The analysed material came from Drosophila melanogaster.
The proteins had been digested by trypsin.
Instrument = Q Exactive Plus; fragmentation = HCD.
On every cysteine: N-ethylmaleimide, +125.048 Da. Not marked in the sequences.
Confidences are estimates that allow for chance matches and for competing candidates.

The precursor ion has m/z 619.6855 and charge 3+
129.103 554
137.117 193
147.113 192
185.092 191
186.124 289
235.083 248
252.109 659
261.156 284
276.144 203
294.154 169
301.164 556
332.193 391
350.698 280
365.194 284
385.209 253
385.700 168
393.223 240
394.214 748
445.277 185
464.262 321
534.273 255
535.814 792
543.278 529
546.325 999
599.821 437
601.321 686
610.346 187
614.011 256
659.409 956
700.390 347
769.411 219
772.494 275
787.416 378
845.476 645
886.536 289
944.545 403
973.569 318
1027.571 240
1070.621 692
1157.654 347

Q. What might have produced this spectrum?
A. {"NHIVHVSPSNLITIAGGK": 0.99}

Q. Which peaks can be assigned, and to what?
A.
- 147.113: y(1)
- 261.156: y(3)
- 332.193: y(4)
- 445.277: y(5)
- 546.325: y(6)
- 659.409: y(7)
- 772.494: y(8)
- 886.536: y(9)
- 973.569: y(10)
- 1070.621: y(11)
- 535.814: y(11)^2+
- 1157.654: y(12)
- 252.109: b(2)
- 365.194: b(3)
- 464.262: b(4)
- 601.321: b(5)
- 301.164: b(5)^2+
- 700.390: b(6)
- 350.698: b(6)^2+
- 787.416: b(7)
- 394.214: b(7)^2+
- 543.278: b(10)^2+
- 599.821: b(11)^2+
- 129.103: y(1)-H2O
- 186.124: y(2)-H2O
- 235.083: b(2)-NH3
- 769.411: b(7)-H2O
- 385.209: b(7)-H2O^2+
- 385.700: b(7)-NH3^2+
- 534.273: b(10)-H2O^2+
- 614.011: precursor-NH3^3+
- 185.092: internal SP

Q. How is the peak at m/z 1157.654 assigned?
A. The signal at m/z 1157.654 is annotated y(12): the last 12 residues (SPSNLITIAGGK), charge 1+.

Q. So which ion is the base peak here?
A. m/z 546.325 is assigned as y(6), that is, the last 6 residues (TIAGGK), charge 1+.